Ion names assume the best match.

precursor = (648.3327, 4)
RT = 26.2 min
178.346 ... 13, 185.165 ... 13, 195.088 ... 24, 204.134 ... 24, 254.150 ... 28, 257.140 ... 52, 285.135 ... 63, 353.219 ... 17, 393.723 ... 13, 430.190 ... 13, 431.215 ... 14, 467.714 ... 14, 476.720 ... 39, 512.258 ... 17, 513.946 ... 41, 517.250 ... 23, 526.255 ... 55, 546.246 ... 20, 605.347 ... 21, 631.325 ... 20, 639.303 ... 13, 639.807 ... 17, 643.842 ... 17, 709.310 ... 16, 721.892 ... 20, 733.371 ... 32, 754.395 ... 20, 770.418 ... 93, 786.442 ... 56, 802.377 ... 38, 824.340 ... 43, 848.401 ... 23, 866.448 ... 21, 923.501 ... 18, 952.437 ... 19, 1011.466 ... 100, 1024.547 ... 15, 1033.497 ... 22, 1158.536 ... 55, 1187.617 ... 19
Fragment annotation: {"y2 +GK": 204.134, "y8": 786.442, "y8^2": 393.723, "y9 +H": 923.501, "y10 +T": 1024.547, "y11 +Y": 1187.617, "y12^2 +V": 643.842, "y14^2 +GV": 721.892, "y15^2 +P": 770.418, "y15^3": 513.946, "b2 +HG": 195.088, "b4 +HV": 431.215, "b5 +D": 546.246, "b6 +Y": 709.310, "b7 +D": 824.340, "b8 +K": 952.437, "b8^2": 476.720, "b9^2 +V": 526.255, "b8-18^2": 467.714, "b9-18": 1033.497, "b9-18^2": 517.250, "VPG internal": 254.150, "VPGV internal": 353.219}
Peptide call: HGHVDYDKVPGVVYTHPEVASVGK - 99%
Calculated mass: 2589.2976 Da
Bonds covered: 14 of 23
Neutral mass: 2589.302 Da
Order not fixed by the main ion series: H1-G2, H3-V4, G11-V12, P17-V22, G23-K24
Looks chimeric with: HFYDGMEIQR [z=2] - b2 285.135, y6 733.371, y7 848.401, y8 1011.466, y9 1158.536

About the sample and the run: The specimen is from Arabidopsis thaliana. Experimental condition: material: whole seedlings; time: 11 days old. The digestion used trypsin. Run on Orbitrap Fusion Lumos, fragmented with HCD.